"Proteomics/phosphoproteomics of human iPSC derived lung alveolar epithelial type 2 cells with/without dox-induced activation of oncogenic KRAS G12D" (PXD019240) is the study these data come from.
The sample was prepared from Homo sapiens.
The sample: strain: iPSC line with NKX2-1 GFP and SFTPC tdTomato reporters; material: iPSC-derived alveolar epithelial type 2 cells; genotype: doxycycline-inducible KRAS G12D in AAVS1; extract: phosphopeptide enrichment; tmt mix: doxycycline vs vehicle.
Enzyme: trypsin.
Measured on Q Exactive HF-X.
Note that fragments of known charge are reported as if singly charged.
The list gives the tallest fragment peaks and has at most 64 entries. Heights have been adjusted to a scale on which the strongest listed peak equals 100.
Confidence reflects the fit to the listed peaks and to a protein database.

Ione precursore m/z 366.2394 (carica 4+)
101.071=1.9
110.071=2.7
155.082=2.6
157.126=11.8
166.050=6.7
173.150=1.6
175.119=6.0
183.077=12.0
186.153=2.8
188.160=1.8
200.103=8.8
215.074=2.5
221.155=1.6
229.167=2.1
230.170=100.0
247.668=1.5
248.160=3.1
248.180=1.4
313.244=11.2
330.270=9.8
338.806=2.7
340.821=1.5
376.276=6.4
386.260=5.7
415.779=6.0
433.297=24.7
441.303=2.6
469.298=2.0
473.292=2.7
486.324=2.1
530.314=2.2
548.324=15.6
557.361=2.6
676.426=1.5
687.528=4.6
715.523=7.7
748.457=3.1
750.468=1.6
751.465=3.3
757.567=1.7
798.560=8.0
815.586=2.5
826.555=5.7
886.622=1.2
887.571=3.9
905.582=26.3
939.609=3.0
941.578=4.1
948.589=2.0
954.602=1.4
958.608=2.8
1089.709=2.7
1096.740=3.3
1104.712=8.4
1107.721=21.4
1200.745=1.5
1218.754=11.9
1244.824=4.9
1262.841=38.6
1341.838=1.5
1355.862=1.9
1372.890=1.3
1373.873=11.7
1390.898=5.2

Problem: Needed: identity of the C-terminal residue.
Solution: K = lysine.

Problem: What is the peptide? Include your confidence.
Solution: AQK[TMT6plex]K[TMT6plex]DGK[TMT6plex]
How sure: very high

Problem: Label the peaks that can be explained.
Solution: 230.170 intact tag; 1262.841 y(5); 905.582 y(4); 433.297 y(2); 548.324 y(3); 183.077 b(2)-NH3; 1373.873 y(6)-NH3; 200.103 b(2); 376.276 y(1); 1390.898 y(6); 1244.824 y(5)-H2O; 887.571 y(4)-H2O; 958.608 QK[TMT6plex]K[TMT6plex]D internal; 557.361 b(3); 530.314 y(3)-H2O; 101.071 imm Q; 1372.890 y(6)-H2O

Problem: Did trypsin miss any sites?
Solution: The number of missed sites is 2: after K3 and K4.

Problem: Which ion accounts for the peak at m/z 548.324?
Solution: At m/z 548.324: y(3), corresponding to the last 3 residues (DGK), charge 1+.

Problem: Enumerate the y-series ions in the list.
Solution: y1, y2, y3, y4, y5 and y6.